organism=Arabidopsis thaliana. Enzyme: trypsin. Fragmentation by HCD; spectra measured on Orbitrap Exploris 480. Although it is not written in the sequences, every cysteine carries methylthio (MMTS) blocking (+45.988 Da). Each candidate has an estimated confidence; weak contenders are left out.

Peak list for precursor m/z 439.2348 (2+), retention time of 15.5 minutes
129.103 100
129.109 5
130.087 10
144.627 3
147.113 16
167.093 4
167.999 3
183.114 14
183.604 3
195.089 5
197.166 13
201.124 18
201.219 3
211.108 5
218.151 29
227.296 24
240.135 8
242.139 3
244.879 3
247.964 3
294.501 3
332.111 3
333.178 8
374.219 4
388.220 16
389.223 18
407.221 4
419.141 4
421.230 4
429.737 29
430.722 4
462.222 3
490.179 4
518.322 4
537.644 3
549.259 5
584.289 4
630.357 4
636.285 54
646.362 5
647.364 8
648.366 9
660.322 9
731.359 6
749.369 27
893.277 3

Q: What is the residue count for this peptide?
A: Length: 8 residues.

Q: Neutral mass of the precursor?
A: In daltons, 876.455, from (m/z − 1.00728) × 2.

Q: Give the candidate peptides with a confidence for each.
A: KISSEDAK
Probability: 0.99
Competing matches: none close

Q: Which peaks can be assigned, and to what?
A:
- y1-H2O, 129.103
- y6, 636.285
- y2, 218.151
- y7, 749.369
- y2-NH3, 201.124
- y1, 147.113
- y1-NH3, 130.087
- b6, 660.322
- y3, 333.178
- b7, 731.359
- y5, 549.259
- parent-NH3 2+, 430.722
- int. SSED, 419.141
- y4, 462.222
- int. SED, 332.111

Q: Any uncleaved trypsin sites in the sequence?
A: The missed-cleavage count is 1, with no cut after K1.

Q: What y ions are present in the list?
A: y1, y2, y3, y4, y5, y6 and y7.

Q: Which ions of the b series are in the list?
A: b6 and b7.